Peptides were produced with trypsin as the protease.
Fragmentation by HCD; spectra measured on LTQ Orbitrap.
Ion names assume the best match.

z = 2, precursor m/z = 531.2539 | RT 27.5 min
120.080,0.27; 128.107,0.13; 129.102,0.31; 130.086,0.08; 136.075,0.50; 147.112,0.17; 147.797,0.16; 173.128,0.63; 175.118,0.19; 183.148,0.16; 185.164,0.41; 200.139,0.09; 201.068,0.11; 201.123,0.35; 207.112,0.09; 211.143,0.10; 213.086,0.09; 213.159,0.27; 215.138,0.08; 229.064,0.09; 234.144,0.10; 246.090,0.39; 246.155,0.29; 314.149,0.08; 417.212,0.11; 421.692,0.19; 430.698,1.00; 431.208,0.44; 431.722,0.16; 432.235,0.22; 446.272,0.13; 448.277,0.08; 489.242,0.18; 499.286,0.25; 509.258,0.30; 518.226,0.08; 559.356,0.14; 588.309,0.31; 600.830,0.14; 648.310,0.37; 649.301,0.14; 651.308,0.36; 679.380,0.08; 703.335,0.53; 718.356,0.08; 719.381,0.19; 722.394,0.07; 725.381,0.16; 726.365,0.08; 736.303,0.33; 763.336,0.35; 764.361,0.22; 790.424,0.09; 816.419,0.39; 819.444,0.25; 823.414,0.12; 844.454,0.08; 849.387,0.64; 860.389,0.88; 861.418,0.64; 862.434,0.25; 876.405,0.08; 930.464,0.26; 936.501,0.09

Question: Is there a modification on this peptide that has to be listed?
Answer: Nope.

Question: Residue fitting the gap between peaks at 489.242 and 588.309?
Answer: The difference is 99.067, which corresponds to valine (V), residue mass 99.068.

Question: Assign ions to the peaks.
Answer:
175.118: y1
229.064: b2-NH3
246.090: b2
246.155: y2
489.242: y4
588.309: y5
703.335: y6
816.419: y7
930.464: y8

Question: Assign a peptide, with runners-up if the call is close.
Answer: MNLDVQDAR, 0.99
Probably co-isolated: VTPDTDWAR (2+, m/z 530.76): b2 201.123, y3 432.235, y5 648.310, y6 763.336, y7 860.389